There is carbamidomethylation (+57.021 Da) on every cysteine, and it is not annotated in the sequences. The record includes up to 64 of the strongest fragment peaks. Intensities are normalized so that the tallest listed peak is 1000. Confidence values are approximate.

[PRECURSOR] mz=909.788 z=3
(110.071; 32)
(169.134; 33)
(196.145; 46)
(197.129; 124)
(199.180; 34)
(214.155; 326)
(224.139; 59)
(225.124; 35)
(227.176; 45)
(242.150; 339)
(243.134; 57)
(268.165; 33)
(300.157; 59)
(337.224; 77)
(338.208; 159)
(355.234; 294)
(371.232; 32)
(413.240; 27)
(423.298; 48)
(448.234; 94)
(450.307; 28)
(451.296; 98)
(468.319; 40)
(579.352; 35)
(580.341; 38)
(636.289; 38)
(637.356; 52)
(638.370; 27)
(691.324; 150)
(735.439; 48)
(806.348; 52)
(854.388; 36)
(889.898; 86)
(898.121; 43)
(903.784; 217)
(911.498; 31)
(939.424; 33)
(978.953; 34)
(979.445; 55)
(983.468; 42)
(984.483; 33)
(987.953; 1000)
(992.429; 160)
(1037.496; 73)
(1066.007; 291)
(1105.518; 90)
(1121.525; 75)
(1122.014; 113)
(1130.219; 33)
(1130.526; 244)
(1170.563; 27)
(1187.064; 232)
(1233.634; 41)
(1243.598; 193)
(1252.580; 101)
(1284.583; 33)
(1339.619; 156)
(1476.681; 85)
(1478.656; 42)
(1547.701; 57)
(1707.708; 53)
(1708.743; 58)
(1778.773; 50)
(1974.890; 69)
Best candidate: QLLLEGVPVACAHSFIWDQDICR
Estimated confidence: high
Competing matches: n/a
Elemental formula: C121H187N33O35S2
Calculated monoisotopic mass: 2726.3309 Da
Cleavages seen: 18 of 22
From protein: Processing of 1, ribonuclease P/MRP family, (S. cerevisiae) (Pop1, Q8K205)
Protein positions: 568-590
Fragment annotation: {"987.953": "y16²⁺", "242.150": "b2", "214.155": "a2", "355.234": "b3", "1066.007": "y18²⁺", "1130.526": "y19²⁺", "1187.064": "y20²⁺", "903.784": "p-H2O³⁺", "1243.598": "y21²⁺", "992.429": "y7", "338.208": "b3-NH3", "1339.619": "y10", "691.324": "y5", "197.129": "internal VP", "1122.014": "y19-NH3²⁺", "1252.580": "y9", "451.296": "b4-NH3", "448.234": "y3", "1105.518": "y8", "889.898": "y14²⁺", "1476.681": "y11", "337.224": "b3-H2O", "1121.525": "y19-H2O²⁺", "1037.496": "y17²⁺", "1974.890": "y16", "300.157": "internal LEG", "224.139": "b2-H2O", "243.134": "internal LE", "1547.701": "y12", "979.445": "y16-NH3²⁺", "1707.708": "y13", "806.348": "y6", "637.356": "b6-NH3", "1778.773": "y14", "735.439": "b7-H2O", "227.176": "internal LL", "468.319": "b4", "580.341": "b5-NH3", "636.289": "internal PVACAH", "854.388": "y13²⁺", "225.124": "b2-NH3", "579.352": "b5-H2O", "199.180": "internal LL-CO", "978.953": "y16-H2O²⁺", "268.165": "internal PVA", "939.424": "y15²⁺", "169.134": "internal VP-CO", "110.071": "imm. H", "450.307": "b4-H2O", "413.240": "internal LLEG"}

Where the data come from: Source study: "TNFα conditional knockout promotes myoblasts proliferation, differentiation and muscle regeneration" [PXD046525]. Organism of origin: Mus musculus. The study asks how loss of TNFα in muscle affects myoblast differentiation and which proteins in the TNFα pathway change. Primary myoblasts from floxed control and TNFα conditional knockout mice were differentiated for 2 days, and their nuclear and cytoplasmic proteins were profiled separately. Conditions of this sample: material: primary myoblasts; genotype: floxed control (Tnf flox); time: 2 days differentiation; extract: nuclear protein fraction. Proteolysis: trypsin. Note that the data were acquired on Orbitrap Exploris 480 with HCD fragmentation.